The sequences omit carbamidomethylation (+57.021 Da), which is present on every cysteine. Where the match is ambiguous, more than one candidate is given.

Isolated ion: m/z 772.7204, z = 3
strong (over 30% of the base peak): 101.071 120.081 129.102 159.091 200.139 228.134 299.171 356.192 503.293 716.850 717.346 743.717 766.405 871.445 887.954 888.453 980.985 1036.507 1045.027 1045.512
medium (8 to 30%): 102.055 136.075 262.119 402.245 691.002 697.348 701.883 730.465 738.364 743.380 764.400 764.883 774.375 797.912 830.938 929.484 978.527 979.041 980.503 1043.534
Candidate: no confident match

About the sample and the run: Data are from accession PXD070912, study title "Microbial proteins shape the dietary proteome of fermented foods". The sample: material: tempeh; extract: SDS lysate, S-Trap tryptic peptides. The protease here was trypsin. Recorded with HCD fragmentation (instrument: Orbitrap Exploris 480).